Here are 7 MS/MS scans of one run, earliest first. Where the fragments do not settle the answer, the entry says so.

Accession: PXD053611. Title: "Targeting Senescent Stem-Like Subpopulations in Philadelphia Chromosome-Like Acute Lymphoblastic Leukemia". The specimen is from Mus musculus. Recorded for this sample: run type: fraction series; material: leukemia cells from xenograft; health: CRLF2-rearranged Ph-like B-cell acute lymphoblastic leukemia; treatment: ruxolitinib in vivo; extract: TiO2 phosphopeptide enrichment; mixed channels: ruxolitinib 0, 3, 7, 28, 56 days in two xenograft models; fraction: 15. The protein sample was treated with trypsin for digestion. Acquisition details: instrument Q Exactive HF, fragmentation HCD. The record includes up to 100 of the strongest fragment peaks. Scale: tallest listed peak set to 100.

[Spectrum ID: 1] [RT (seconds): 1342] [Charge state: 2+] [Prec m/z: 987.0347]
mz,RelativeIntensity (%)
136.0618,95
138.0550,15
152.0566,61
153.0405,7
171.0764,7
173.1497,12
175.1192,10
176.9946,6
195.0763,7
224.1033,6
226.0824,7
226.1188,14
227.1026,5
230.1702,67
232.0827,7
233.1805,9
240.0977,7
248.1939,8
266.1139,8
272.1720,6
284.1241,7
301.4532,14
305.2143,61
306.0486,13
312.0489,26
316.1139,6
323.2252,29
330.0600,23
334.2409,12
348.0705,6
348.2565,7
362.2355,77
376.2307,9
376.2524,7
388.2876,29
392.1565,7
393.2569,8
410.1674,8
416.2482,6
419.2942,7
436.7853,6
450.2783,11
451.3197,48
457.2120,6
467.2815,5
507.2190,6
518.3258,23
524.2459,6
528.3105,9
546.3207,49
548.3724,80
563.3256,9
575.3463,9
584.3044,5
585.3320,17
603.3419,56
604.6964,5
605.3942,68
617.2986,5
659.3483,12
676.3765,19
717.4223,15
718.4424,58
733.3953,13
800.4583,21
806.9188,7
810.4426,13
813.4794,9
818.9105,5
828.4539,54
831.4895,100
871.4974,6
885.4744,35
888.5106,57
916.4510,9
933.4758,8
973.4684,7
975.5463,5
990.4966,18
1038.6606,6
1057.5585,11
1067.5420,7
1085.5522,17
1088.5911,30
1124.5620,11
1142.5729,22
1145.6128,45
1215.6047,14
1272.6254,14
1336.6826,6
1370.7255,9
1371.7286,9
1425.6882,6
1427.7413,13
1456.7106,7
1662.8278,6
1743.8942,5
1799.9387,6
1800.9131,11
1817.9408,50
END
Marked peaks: 451.3197 [y1 +K[TMTpro]], 548.3724 [y2 +P], 605.3942 [y3 +G], 718.4424 [y4 +P[Oxidation]], 831.4895 [y5 +P[Oxidation]], 888.5106 [y6 +G], 975.5463 [y7 +S], 1088.5911 [y8 +P[Oxidation]], 1145.6128 [y9 +G], 1370.7255 [y11 +PQ], 1427.7413 [y12 +G], 362.2355 [b1 +[TMTpro]-G], 546.3207 [b3 +PS], 603.3419 [b4 +G], 828.4539 [b6 +PQ], 885.4744 [b7 +G], 1085.5522 [b9 +P[Oxidation]S], 1142.5729 [b10 +G], 1425.6882 [b13 +P[Oxidation]P[Oxidation]G], 528.3105 [b3-H2O], 585.3320 [b4-H2O], 810.4426 [b6-H2O], 1067.5420 [b9-H2O], 1124.5620 [b10-H2O], 334.2409 [a1], 518.3258 [a3], 575.3463 [a4], 800.4583 [a6], 1057.5585 [a9], 171.0764 [GP[Oxidation] internal], 226.1188 [PQ internal], 227.1026 [P[Oxidation]P[Oxidation] internal], 284.1241 [GP[Oxidation]P[Oxidation] internal], 524.2459 [PSGPQG internal], 305.2143 [intact tag], 1371.7286 [y11 iso1]
Suggested sequence: [TMTpro]-GPSGPQGP[Oxidation]SGP[Oxidation]P[Oxidation]GPK[TMTpro] (prob. 90%)
Monoisotopic mass: 1972.0511 Da | Organism: Mus musculus | Stretches of unproven order: P2-S3, P5-Q6

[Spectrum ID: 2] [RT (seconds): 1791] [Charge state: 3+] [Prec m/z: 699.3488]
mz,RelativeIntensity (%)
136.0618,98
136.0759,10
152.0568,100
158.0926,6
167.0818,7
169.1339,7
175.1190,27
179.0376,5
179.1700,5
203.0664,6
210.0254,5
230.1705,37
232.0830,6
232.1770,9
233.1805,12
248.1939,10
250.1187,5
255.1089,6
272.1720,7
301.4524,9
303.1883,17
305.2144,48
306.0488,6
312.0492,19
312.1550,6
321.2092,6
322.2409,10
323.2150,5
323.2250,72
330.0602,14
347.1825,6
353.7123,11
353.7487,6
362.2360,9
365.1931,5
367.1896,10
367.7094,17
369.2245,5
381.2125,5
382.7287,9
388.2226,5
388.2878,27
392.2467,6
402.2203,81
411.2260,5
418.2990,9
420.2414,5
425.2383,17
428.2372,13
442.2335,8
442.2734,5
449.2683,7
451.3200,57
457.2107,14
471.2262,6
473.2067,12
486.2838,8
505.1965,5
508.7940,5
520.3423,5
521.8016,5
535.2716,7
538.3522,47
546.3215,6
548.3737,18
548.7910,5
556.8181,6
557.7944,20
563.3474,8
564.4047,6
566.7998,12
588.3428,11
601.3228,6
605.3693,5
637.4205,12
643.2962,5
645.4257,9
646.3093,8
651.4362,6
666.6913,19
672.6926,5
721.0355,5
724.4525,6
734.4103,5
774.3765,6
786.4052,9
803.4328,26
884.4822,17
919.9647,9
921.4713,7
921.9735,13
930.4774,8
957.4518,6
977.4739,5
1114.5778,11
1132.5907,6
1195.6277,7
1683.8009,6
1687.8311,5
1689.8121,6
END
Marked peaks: 451.3200 [y1 +K[TMTpro]], 538.3522 [y2 +S], 637.4205 [y3 +V], 724.4525 [y4 +S], 884.4822 [y5 +C[Carbamidomethyl]], 1195.6277 [y8 +PVD], 362.2360 [b1 +[TMTpro]-G], 449.2683 [b2 +S], 605.3693 [b3 +R], 303.1883 [b3^2+], 734.4103 [b4 +E], 367.7094 [b4^2+], 520.3423 [y2-H2O], 588.3428 [b3-NH3], 803.4328 [b5-H3PO4], 402.2203 [b5-H3PO4^2+], 1114.5778 [b8-H3PO4], 557.7944 [b8-H3PO4^2+], 774.3765 [b12-H3PO4^2+], 666.6913 [p-H3PO4^3+], 312.1550 [PVD internal], 305.2144 [intact tag]
Suggested sequence: [TMTpro]-GSRES[Phospho]PVDC[Carbamidomethyl]SVSK[TMTpro] (prob. 99%)
Monoisotopic mass: 2095.0266 Da | Organism: Mus musculus | Stretches of unproven order: P6-D8

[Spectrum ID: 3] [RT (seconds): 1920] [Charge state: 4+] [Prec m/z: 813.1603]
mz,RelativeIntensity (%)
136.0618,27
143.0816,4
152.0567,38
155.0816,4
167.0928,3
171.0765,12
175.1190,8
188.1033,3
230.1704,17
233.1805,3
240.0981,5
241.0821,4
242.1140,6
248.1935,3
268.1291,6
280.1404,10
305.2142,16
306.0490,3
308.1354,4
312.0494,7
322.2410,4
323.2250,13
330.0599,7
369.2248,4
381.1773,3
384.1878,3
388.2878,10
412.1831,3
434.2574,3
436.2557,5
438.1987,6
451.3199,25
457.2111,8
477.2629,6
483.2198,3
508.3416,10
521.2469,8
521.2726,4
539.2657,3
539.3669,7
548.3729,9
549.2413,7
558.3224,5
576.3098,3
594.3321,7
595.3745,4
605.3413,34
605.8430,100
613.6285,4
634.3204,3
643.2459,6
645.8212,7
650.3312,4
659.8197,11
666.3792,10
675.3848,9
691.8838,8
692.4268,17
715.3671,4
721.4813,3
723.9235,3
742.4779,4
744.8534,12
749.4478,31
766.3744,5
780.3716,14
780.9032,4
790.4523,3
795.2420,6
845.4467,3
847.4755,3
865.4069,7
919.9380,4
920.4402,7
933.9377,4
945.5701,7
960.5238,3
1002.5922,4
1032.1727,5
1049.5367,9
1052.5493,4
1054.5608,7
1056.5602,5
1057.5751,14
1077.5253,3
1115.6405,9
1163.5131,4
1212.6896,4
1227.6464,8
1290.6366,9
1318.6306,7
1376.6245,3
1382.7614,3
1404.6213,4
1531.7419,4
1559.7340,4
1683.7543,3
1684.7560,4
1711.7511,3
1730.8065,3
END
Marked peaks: 451.3199 [y1 +K[TMTpro]], 508.3416 [y2 +G], 595.3745 [y3 +S], 692.4268 [y4 +P], 749.4478 [y5 +G], 945.5701 [y7 +PV], 1002.5922 [y8 +G], 477.2629 [b2 +[TMTpro]-GD], 960.5238 [y19-H2O^2+], 1318.6306 [b26-H2O^2+], 305.2142 [intact tag]
Suggested sequence: [TMTpro]-GDRGENGS[Phospho]PGAPGAPGHPGPPGPVGPSGK[TMTpro] picked at isotope +1 (prob. 85%)
Monoisotopic mass: 3247.6021 Da | Organism: Mus musculus | Stretches of unproven order: G1-D2, R3-P21, P23-V24

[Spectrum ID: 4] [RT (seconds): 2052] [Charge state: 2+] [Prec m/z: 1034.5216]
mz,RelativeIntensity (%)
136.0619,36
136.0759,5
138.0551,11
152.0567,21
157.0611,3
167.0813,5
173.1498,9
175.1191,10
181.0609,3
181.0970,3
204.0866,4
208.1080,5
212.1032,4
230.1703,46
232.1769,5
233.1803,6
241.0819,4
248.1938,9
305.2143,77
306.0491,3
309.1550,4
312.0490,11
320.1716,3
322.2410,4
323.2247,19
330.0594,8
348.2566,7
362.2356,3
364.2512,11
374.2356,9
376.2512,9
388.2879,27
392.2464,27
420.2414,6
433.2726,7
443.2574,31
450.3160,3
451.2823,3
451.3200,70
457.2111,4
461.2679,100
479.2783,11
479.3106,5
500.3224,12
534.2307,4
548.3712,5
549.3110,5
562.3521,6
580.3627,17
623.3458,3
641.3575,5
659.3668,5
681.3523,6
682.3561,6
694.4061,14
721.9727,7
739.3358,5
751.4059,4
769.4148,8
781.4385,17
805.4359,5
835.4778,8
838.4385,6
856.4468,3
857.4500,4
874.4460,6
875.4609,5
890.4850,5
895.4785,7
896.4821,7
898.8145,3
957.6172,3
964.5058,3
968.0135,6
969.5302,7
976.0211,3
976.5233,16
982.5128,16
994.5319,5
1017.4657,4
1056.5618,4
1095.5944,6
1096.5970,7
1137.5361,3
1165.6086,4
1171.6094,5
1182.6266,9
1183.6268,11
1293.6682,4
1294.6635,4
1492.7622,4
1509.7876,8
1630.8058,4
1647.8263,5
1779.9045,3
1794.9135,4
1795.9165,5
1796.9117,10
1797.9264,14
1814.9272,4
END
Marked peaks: 451.3200 [y1 +K[TMTpro]], 580.3627 [y2 +E], 694.4061 [y3 +N], 781.4385 [y4 +S], 895.4785 [y5 +N], 982.5128 [y6 +S], 1095.5944 [y7 +L], 1182.6266 [y8 +S], 392.2464 [b1 +[TMTpro]-S], 562.3521 [y2-H2O], 964.5058 [y6-H2O], 1165.6086 [y8-NH3], 1293.6682 [y9-NH3], 461.2679 [b2-H3PO4], 659.3668 [b4-H3PO4], 739.3358 [b4-H2O], 364.2512 [a1], 305.2143 [intact tag], 896.4821 [y5 iso1], 1096.5970 [y7 iso1], 1183.6268 [y8 iso1], 1294.6635 [y9-NH3 iso1]
Suggested sequence: [TMTpro]-SS[Phospho]PTQSLSNSNEK[TMTpro] picked at isotope +1 (prob. 75%) / [TMTpro]-SSPT[Phospho]QSLSNSNEK[TMTpro] picked at isotope +1 (prob. 25%)
The fragments leave the site open.
Organism: Mus musculus

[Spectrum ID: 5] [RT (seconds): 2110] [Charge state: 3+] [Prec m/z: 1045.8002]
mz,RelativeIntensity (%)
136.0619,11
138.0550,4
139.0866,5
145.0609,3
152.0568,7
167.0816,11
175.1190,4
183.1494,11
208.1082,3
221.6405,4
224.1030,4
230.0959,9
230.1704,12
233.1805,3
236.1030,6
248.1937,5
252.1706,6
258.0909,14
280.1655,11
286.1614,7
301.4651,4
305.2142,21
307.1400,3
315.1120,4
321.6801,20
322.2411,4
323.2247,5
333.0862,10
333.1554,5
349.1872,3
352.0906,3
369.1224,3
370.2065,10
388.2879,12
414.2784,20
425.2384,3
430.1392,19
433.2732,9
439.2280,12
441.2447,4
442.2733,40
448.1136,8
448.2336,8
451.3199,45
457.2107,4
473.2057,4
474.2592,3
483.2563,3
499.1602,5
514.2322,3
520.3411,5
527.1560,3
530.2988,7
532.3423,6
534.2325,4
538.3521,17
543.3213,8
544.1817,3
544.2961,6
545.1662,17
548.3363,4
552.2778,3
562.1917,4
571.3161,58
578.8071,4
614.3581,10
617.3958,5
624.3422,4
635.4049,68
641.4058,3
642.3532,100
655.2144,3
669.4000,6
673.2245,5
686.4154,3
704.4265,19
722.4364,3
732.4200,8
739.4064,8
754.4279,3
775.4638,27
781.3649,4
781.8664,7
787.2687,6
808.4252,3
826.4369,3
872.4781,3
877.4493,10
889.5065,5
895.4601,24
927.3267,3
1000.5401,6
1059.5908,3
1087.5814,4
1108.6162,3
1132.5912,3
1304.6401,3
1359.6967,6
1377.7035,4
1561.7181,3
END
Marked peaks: 451.3199 [y1 +K[TMTpro]], 538.3521 [y2 +S], 635.4049 [y3 +P], 442.2733 [b1 +[TMTpro]-H], 221.6405 [b1^2+], 571.3161 [b2 +E], 286.1614 [b2^2+], 642.3532 [b3 +A], 321.6801 [b3^2+], 739.4064 [b4 +P], 370.2065 [b4^2+], 826.4369 [b5 +S], 520.3411 [y2-H2O], 617.3958 [y3-H2O], 704.4265 [y4-H3PO4], 775.4638 [y5-H3PO4], 889.5065 [y6-H3PO4], 1132.5912 [y8-H3PO4], 1304.6401 [y10-H3PO4], 1561.7181 [y12-H3PO4], 781.3649 [y12-H3PO4^2+], 624.3422 [b3-H2O], 808.4252 [b5-H2O], 895.4601 [b6-H3PO4], 448.2336 [b6-H3PO4^2+], 1377.7035 [b11-H3PO4], 414.2784 [a1], 543.3213 [a2], 614.3581 [a3], 145.0609 [SG internal], 230.0959 [PC[Carbamidomethyl]-CO internal], 258.0909 [PC[Carbamidomethyl] internal], 315.1120 [PC[Carbamidomethyl]G internal], 333.0862 [C[Carbamidomethyl]GD internal], 352.0906 [PSS[Phospho] internal], 430.1392 [PC[Carbamidomethyl]GD internal], 448.1136 [C[Carbamidomethyl]GDD internal], 483.2563 [PLSGQ internal], 545.1662 [PC[Carbamidomethyl]GDD internal], 673.2245 [PC[Carbamidomethyl]GDDQ internal], 305.2142 [intact tag], 781.8664 [y12-H3PO4^2+ iso1]
Suggested sequence: [TMTpro]-HEAPSS[Phospho]PLSGQPC[Carbamidomethyl]GDDQNAS[Phospho]PSK[TMTpro] picked at isotope +1 (prob. 98%)
Monoisotopic mass: 3133.3710 Da | Organism: Mus musculus | Stretches of unproven order: S6-S20

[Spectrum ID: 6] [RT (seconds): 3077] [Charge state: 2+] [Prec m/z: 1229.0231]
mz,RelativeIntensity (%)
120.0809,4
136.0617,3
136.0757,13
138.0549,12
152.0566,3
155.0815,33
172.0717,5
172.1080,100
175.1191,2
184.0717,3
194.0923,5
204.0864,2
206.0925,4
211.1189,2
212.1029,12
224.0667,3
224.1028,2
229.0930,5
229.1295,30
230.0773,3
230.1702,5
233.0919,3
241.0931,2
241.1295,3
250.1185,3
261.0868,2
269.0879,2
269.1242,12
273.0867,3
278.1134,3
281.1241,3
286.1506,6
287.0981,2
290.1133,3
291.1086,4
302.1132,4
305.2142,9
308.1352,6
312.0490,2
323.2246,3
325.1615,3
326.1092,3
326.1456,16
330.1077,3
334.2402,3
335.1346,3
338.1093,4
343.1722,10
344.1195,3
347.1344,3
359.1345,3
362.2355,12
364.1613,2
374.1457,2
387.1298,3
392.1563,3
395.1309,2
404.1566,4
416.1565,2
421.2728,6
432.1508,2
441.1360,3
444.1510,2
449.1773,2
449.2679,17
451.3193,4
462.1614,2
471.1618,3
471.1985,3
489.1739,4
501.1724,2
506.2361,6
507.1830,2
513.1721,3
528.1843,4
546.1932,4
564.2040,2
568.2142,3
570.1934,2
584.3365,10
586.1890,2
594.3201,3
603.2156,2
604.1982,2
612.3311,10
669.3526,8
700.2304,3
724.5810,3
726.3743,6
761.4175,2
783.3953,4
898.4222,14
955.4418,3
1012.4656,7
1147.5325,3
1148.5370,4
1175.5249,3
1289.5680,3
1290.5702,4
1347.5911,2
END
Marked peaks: 362.2355 [b1 +[TMTpro]-G], 449.2679 [b2 +S], 612.3311 [b3 +Y], 669.3526 [b4 +G], 726.3743 [b5 +G], 783.3953 [b6 +G], 898.4222 [b7 +D], 955.4418 [b8 +G], 1012.4656 [b9 +G], 1175.5249 [b10 +Y], 1289.5680 [b11 +N], 155.0815 [y2-H2O], 212.1029 [y3-H2O], 269.1242 [y4-H2O], 594.3201 [b3-H2O], 334.2402 [a1], 421.2728 [a2], 584.3365 [a3], 1147.5325 [a10], 172.0717 [GGG internal], 229.0930 [GGN internal], 230.0773 [GGD internal], 278.1134 [YGG internal], 287.0981 [GGGD internal], 335.1346 [GYN internal], 344.1195 [DGGN internal], 392.1563 [GGYN internal], 120.0809 [immonium F], 136.0757 [immonium Y], 305.2142 [intact tag], 1148.5370 [a10 iso1], 1290.5702 [b11 iso1]
Suggested sequence: [TMTpro]-GSYGGGDGGYNGFGGDGGNYGGGPG (prob. 90%)
Monoisotopic mass: 2456.0226 Da | Stretches of unproven order: G12-G25

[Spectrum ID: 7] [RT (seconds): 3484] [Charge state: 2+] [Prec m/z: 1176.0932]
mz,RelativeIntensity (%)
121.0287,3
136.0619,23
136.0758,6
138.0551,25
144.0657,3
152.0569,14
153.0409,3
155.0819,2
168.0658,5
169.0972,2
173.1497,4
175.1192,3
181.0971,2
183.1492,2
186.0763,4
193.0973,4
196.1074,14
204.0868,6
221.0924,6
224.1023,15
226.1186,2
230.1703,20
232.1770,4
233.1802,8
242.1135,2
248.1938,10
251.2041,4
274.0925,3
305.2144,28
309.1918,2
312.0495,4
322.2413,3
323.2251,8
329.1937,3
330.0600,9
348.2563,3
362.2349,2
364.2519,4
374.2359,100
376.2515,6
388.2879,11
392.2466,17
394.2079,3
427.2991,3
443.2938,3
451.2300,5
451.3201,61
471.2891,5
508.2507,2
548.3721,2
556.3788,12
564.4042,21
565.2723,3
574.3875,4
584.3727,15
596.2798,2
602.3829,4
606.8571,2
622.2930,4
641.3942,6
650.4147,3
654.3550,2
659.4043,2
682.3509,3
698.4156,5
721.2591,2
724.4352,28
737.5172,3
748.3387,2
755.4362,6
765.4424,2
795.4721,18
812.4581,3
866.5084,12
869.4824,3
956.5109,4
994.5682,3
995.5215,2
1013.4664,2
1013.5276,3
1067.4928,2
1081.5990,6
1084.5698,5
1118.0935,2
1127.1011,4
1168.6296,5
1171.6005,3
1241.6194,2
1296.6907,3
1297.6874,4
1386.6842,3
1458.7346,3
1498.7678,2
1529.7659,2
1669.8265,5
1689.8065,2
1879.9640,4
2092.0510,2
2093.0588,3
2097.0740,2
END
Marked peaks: 451.3201 [y1 +K[TMTpro]], 564.4042 [y2 +L], 724.4352 [y3 +C[Carbamidomethyl]], 795.4721 [y4 +A], 866.5084 [y5 +A], 994.5682 [y6 +Q], 1081.5990 [y7 +S], 1168.6296 [y8 +S], 1296.6907 [y10 +GA], 682.3509 [b3 +[TMTpro]-S[Phospho]PL], 471.2891 [b2-H3PO4], 584.3727 [b3-H3PO4], 641.3942 [b4-H3PO4], 698.4156 [b5-H3PO4], 755.4362 [b6-H3PO4], 812.4581 [b7-H3PO4], 869.4824 [b8-H3PO4], 956.5109 [b9-H3PO4], 1013.5276 [b10-H3PO4], 1084.5698 [b11-H3PO4], 1171.6005 [b12-H3PO4], 1386.6842 [b14-H3PO4], 654.3550 [a3], 305.2144 [intact tag], 1297.6874 [y10 iso1]
Suggested sequence: [TMTpro]-S[Phospho]PLGGGGGSGASSQAAC[Carbamidomethyl]LK[TMTpro] picked at isotope +1 (prob. 99%)
Monoisotopic mass: 2349.1645 Da | Organism: Mus musculus | Stretches of unproven order: S1-L3, G4-S9, G10-A11